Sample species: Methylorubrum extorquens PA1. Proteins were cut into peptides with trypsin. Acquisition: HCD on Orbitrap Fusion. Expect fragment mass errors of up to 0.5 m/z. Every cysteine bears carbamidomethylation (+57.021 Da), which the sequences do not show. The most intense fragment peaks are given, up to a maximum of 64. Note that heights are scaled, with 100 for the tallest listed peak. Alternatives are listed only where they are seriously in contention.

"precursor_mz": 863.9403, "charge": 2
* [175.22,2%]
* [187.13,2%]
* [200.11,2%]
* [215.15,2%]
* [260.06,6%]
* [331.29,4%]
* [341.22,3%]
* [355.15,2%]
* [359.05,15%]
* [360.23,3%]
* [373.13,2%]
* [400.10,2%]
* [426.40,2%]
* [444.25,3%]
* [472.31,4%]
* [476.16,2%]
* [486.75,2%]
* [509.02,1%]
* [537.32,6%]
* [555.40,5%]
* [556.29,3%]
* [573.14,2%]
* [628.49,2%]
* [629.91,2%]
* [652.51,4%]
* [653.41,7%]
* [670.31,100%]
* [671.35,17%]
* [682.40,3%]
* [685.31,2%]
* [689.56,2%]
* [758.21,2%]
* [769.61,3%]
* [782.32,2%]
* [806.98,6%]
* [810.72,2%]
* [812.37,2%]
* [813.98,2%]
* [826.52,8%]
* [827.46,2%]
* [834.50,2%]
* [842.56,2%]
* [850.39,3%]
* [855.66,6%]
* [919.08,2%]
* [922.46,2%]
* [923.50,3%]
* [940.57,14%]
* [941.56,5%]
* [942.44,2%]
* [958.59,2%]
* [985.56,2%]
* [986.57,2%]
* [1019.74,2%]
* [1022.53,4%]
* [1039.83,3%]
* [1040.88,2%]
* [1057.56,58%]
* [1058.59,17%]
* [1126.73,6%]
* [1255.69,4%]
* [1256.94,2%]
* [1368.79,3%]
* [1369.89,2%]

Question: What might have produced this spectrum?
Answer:
#1 SGDVIESVNGVPVNNAR (confidence 0.99)

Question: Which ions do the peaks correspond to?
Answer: y(1) = 175.22 | b(3) = 260.06 | a(4) = 331.29 | b(4)-H2O = 341.22 | b(4) = 359.05 | y(3) = 360.23 | a(5) = 444.25 | b(5) = 472.31 | y(12)++ = 628.49 | y(6)-NH3 = 653.41 | b(7)-H2O or y(6) = 670.31 | y(7) = 769.61 | y(8) = 826.52 | y(8) 13C = 827.46 | y(9)-NH3 = 923.50 | y(9) = 940.57 | b(10) = 958.59 | y(10)-NH3 = 1022.53 | b(11) = 1057.56 | b(11) 13C = 1058.59 | y(11) = 1126.73 | y(12) = 1255.69 | y(13) = 1368.79 | y(13) 13C = 1369.89

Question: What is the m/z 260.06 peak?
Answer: m/z 260.06 corresponds to b(3), i.e. the first 3 residues (SGD), charge 1+.

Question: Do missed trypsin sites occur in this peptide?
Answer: None.